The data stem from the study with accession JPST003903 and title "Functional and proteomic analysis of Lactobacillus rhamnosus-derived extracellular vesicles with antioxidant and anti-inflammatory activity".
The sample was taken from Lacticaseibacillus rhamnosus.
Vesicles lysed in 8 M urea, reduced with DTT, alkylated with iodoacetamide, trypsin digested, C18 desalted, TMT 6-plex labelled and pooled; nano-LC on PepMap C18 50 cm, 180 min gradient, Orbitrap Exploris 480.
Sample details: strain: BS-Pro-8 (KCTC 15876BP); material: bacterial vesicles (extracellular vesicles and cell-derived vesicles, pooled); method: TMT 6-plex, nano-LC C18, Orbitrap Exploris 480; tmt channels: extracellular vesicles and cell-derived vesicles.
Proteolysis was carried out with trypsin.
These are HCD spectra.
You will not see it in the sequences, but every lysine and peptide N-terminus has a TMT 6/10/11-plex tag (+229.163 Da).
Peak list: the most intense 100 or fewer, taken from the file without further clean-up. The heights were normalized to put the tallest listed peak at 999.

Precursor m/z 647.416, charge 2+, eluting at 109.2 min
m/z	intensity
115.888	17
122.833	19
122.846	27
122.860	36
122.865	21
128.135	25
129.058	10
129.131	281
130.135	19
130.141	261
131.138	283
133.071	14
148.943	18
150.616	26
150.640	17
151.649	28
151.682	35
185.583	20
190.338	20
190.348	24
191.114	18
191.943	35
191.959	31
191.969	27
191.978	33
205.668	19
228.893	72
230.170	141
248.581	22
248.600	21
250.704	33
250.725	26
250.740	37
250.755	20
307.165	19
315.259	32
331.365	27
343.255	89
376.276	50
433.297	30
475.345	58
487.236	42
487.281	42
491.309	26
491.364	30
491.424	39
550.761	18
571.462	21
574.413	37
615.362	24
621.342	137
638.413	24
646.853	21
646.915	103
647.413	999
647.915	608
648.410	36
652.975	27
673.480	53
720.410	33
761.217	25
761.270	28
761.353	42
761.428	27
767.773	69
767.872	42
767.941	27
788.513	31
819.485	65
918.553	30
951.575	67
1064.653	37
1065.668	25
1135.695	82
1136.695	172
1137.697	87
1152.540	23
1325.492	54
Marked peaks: 376.276 = y1 +K, 475.345 = y2 +V, 574.413 = y3 +V, 673.480 = y4 +V, 788.513 = y5 +D, 951.575 = y6 +Y, 343.255 = b1 +L, 621.342 = b3 +YD, 720.410 = b4 +V, 819.485 = b5 +V, 918.553 = b6 +V, 315.259 = a1, 638.413 = prec-18^2, 647.413 = prec^2, 230.170 = whole tag, 128.135 = reporter ion, 129.131 = reporter ion, 130.135 = reporter ion, 130.141 = reporter ion, 131.138 = reporter ion, 647.915 = prec^2 isotope
Proposed peptides:
1) LYDVVVK, almost certain
Modifications: only the fixed ones
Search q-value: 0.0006
Source protein: site-specific DNA-methyltransferase (adenine-specific) (E6L36_04915, A0AB74IBE6)
Organism: Lacticaseibacillus rhamnosus